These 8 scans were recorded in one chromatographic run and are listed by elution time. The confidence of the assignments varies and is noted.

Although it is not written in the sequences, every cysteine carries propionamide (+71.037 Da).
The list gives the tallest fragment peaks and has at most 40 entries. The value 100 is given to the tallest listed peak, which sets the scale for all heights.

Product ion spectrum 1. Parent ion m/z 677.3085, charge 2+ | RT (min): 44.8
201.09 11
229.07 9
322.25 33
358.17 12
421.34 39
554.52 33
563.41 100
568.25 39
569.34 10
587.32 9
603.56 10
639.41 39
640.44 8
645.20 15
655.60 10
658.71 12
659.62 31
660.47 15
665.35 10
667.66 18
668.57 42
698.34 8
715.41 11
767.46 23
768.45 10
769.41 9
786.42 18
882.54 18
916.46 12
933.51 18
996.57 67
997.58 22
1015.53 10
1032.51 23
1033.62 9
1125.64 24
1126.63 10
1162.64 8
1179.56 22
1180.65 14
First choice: DIENN[Deamidated]QAM[Oxidation]VFR
Estimated probability: 0.90
Competing matches: DIEN[Deamidated]NQAM[Oxidation]VFR - 0.10
Bond coverage: 9 of 10 | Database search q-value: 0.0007
Marked peaks under the best match:
* 201.09 = a2+
* 229.07 = b2+
* 322.25 = y2+
* 358.17 = b3+
* 421.34 = y3+
* 554.52 = y9-H2O++
* 563.41 = y9++
* 568.25 = y4+
* 587.32 = b5+
* 639.41 = y5+
* 640.44 = y5+ M+1
* 668.57 = prec-H2O++
* 698.34 = b6-NH3+
* 715.41 = b6+
* 767.46 = y6+
* 768.45 = y6+ M+1
* 786.42 = b7+
* 882.54 = y7+
* 916.46 = b8-NH3+
* 933.51 = b8+
* 996.57 = y8+
* 997.58 = y8+ M+1
* 1015.53 = b9-NH3+
* 1032.51 = b9+
* 1033.62 = b9+ M+1
* 1125.64 = y9+
* 1126.63 = y9+ M+1
* 1162.64 = b10-NH3+
* 1179.56 = b10+
* 1180.65 = b10+ M+1

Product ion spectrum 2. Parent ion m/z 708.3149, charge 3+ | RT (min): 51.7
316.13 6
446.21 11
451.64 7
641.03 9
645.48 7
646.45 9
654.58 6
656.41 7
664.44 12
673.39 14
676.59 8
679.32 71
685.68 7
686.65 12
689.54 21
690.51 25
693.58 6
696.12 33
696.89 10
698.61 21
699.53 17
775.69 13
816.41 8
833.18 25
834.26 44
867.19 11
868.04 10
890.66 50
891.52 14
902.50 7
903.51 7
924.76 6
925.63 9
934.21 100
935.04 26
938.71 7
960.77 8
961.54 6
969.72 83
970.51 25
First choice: SPASDDENPMFELEN[Deamidated]GNKK
Estimated probability: 0.75
Competing matches: SPASDDENPMFELENGN[Deamidated]KK - 0.10
Marked peaks under the best match:
* 446.21 = y4+
* 645.48 = y11-H2O++
* 654.58 = y11++
* 673.39 = y6-NH3+ or y18-H2O+++
* 679.32 = y18+++
* 690.51 = y6+
* 775.69 = y13++
* 816.41 = b8+
* 833.18 = y14++
* 890.66 = y15++
* 924.76 = b17++
* 934.21 = y16++
* 969.72 = y17++

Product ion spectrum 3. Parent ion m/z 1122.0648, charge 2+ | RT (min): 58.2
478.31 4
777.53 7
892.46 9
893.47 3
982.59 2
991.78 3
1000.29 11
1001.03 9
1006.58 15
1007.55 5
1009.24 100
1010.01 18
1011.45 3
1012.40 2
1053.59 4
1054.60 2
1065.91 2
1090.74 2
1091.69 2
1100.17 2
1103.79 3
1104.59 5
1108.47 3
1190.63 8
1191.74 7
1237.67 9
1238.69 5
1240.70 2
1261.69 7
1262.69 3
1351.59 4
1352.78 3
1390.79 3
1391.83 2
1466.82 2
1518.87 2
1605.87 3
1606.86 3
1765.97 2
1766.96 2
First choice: IIPNEASQEAALNN[Deamidated]GEISLMK
Estimated probability: 0.95
Competing matches: nothing close
Bond coverage: 10 of 20 | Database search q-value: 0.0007
Marked peaks:
* 478.31 = y4+
* 777.53 = y7+
* 892.46 = y8+
* 893.47 = y8+ M+1
* 982.59 = b9+
* 1000.29 = y19-H2O++
* 1006.58 = y9+
* 1007.55 = y9+ M+1
* 1009.24 = y19++
* 1053.59 = b10+
* 1054.60 = b10+ M+1
* 1190.63 = y11+
* 1191.74 = y11+ M+1
* 1237.67 = b12+
* 1238.69 = b12+ M+1
* 1261.69 = y12+
* 1262.69 = y12+ M+1
* 1351.59 = b13+
* 1352.78 = b13+ M+1
* 1390.79 = y13+
* 1391.83 = y13+ M+1
* 1466.82 = b14+
* 1518.87 = y14+
* 1605.87 = y15+
* 1606.86 = y15+ M+1
* 1765.97 = b17+
* 1766.96 = b17+ M+1

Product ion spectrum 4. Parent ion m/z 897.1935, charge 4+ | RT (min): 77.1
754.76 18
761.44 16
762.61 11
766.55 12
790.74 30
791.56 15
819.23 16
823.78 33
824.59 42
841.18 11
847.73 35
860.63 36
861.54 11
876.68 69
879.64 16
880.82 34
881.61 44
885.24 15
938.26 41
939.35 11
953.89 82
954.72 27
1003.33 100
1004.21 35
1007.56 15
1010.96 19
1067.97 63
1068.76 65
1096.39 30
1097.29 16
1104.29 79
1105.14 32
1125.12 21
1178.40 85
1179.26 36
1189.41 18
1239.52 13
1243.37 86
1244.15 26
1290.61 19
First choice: VKDGDFVVFNGDTGEVIVN[Deamidated]PDEETINKYTELK
Estimated probability: 0.25
Competing matches: VKDGDFVVFNGDTGEVIVNPDEETIN[Deamidated]KYTELK - 0.20; VKDGDFVVFN[Deamidated]GDTGEVIVNPDEETINKYTELK - 0.15
Marked peaks under the best match:
* 761.44 = b7+
* 790.74 = y13++ or b15++
* 860.63 = y23+++ or b8+
* 953.89 = y16++
* 1007.56 = b9+
* 1067.97 = y18++
* 1096.39 = y19++
* 1178.40 = b11+
* 1179.26 = b11+ M+1
* 1239.52 = b23++
* 1290.61 = y23++

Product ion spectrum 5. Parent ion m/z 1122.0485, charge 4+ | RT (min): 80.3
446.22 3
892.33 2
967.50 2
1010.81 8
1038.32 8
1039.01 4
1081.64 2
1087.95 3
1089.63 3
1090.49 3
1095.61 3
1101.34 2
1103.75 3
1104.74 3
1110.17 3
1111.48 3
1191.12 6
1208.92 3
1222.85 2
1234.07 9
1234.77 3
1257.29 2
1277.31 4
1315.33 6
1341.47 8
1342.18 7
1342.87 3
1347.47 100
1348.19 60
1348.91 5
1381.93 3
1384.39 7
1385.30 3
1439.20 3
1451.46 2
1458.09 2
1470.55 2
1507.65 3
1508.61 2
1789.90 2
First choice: IGFQPNEESVQEIIELN[Deamidated]KLEYIDLEGMFTHFATADEVSK
Estimated probability: 0.25
Competing matches: IGFQPN[Deamidated]EESVQEIIELNKLEYIDLEGMFTHFATADEVSK - 0.05
Marked peaks under the best match:
* 446.22 = b4+
* 967.50 = y9+
* 1101.34 = b10+
* 1191.12 = y31+++
* 1234.07 = y32+++
* 1341.47 = b12-NH3+ or y35-H2O+++
* 1347.47 = y35+++
* 1439.20 = y37+++
* 1451.46 = y25++
* 1458.09 = y38+++
* 1507.65 = y26++

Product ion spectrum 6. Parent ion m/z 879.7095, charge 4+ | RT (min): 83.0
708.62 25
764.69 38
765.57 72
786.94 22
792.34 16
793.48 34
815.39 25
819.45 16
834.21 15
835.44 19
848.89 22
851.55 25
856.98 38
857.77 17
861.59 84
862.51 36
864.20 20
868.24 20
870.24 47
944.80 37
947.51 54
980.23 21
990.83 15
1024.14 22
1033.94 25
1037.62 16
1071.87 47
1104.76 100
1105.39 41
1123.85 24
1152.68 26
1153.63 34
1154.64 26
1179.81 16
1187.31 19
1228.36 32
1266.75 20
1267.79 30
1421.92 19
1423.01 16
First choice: IVETQEAISQVASISAGDEEVGKLIAEAMEIVGK as its M+1 isotope
Estimated probability: 0.50
Competing matches: nothing close
Marked peaks:
* 834.21 = b17-H2O++
* 848.89 = y25+++
* 944.80 = y18++
* 947.51 = y9+
* 980.23 = y19++
* 1123.85 = y22++
* 1228.36 = b24++

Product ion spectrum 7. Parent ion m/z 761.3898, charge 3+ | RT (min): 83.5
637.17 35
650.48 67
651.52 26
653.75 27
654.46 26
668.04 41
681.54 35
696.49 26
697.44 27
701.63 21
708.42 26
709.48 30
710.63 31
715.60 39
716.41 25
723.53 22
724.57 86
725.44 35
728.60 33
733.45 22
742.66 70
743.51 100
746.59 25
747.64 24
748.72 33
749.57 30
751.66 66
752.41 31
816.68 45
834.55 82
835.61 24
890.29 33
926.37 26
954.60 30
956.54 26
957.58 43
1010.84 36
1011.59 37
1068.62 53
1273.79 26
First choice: FNNLMKDVEENLAIFELNK as its M+1 isotope
Estimated probability: 0.55
Competing matches: FNN[Deamidated]LMKDVEENLAIFELNK - 0.05
Marked peaks under the best match:
* 650.48 = y5+
* 651.52 = y5+ M+1
* 668.04 = b11++
* 724.57 = b12++
* 746.59 = y6-NH3+
* 816.68 = b14++
* 834.55 = y7+
* 835.61 = y7+ M+1
* 890.29 = b15++
* 954.60 = b16++
* 1010.84 = y17++

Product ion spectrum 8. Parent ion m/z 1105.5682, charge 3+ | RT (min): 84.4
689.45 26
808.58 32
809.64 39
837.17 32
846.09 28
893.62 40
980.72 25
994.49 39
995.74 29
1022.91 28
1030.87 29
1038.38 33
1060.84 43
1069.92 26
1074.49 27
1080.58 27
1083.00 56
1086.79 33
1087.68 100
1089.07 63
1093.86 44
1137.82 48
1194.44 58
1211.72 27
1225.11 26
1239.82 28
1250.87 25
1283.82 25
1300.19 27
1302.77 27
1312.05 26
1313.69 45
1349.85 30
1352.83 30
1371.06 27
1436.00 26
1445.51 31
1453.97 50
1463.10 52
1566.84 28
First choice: QIAINAGLEGAVIVQNVVNSEAETGFDALNEK as its M+1 isotope
Estimated probability: 0.65
Competing matches: QIAINAGLEGAVIVQNVVN[Deamidated]SEAETGFDALNEK - 0.15; QIAINAGLEGAVIVQN[Deamidated]VVNSEAETGFDALNEK - 0.05
Marked peaks under the best match:
* 689.45 = y6+
* 837.17 = b17-H2O++
* 846.09 = b17++
* 893.62 = y8+
* 994.49 = y9+
* 1038.38 = b11+
* 1060.84 = b21++
* 1089.07 = y20++
* 1137.82 = b12+
* 1194.44 = y11+
* 1239.82 = b25++
* 1250.87 = b13+
* 1349.85 = b14+
* 1371.06 = b27++
* 1453.97 = b29-H2O++
* 1463.10 = b29++

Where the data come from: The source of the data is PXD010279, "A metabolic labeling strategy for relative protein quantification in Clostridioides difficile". In terms of species, the sample is from Clostridioides difficile 630. Proteins were proteolysed with trypsin. Instrument: LTQ Orbitrap Velos; fragmentation: CID. Fragment m/z values are accurate only to about 0.5.